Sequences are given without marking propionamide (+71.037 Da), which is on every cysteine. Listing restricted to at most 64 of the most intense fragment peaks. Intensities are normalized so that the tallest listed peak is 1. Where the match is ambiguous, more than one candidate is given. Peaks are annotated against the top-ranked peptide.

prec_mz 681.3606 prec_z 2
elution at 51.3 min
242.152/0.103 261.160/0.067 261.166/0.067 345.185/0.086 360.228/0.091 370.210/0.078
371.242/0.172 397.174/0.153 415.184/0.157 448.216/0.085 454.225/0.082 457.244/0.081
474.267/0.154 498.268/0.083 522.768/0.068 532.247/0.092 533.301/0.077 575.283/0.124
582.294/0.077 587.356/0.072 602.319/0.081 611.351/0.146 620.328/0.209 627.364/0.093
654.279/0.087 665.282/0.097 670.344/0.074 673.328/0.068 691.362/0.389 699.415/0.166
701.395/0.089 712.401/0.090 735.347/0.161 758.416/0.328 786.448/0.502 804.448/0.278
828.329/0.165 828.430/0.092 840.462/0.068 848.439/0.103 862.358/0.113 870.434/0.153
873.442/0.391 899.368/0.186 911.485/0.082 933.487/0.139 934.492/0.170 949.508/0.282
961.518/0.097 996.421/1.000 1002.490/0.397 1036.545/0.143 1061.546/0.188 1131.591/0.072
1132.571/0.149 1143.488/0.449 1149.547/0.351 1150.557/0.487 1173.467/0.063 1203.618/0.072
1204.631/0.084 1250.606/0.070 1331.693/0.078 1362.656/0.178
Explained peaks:
mz,ion
261.160,y2 +NK
474.267,y4 +NV
587.356,y5 +I
701.395,y6 +N
758.416,y7 +G
873.442,y8 +D
1149.547,y10 +FE
575.283,y10²⁺
360.228,b3 +IVF
1002.490,b9
457.244,y4-NH3
870.434,b8-H2O
1150.557,y10 iso1
Top hit: IVFEDGNINVNK
P(correct): 99%
Mods: none
Chemical formula: C60H96N16O20
Calculated monoisotopic mass: 1360.6987 Da
Backbone bonds with an ion: 9 of 11
From protein: Dihydropyrimidinase-related protein 1 (CRMP1, Q14194)
Species: Homo sapiens

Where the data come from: Organism: Homo sapiens. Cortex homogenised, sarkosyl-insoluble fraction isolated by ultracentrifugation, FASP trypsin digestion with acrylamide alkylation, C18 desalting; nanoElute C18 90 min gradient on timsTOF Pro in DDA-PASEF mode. enzyme=trypsin. Run on timsTOF Pro.